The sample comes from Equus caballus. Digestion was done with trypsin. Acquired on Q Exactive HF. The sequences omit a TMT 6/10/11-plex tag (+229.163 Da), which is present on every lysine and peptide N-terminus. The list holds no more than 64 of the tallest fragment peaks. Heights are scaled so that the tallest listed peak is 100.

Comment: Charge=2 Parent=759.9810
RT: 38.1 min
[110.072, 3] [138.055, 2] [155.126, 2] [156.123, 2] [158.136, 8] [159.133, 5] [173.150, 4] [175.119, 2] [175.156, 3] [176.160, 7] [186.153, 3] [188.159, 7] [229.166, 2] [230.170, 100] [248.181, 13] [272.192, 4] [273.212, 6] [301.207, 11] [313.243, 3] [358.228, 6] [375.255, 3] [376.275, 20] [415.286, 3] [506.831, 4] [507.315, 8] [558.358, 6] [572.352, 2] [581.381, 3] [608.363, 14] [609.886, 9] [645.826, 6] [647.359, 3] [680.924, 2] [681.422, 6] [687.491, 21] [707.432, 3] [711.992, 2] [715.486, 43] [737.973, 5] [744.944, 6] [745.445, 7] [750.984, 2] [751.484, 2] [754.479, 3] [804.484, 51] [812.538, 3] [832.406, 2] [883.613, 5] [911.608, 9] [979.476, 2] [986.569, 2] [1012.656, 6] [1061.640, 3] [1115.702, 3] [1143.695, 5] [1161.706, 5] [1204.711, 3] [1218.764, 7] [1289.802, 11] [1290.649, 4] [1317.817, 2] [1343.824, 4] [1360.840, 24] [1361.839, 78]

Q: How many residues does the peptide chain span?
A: Length: 8 residues.

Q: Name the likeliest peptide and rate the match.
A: AGKPVTMK (99%)

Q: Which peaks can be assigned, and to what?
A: 230.17 = whole tag, 804.48 = y5, 715.49 = b3, 687.49 = a3, 376.28 = y1, 608.36 = y3, 301.21 = b1, 609.89 = y7 2+, 911.61 = b5, 507.32 = y2, 1218.76 = y7, 273.21 = a1, 1012.66 = b6, 358.23 = b2, 883.61 = a5, 1143.70 = b7, 506.83 = b6 2+, 707.43 = y4, 812.54 = b4, 1115.70 = a7, 572.35 = b7 2+, 751.48 = precursor-H2O 2+ 13C, 750.98 = precursor-H2O 2+

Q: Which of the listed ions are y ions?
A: y1, y2, y3, y4, y5 and y7.

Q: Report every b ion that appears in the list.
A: b1, b2, b3, b4, b5, b6 and b7.

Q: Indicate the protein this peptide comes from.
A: Immunoglobulin-like and fibronectin type III domain-containing protein 1 (A0A3Q2HDI2), residues 1956 to 1963 (shared; other genes: 2).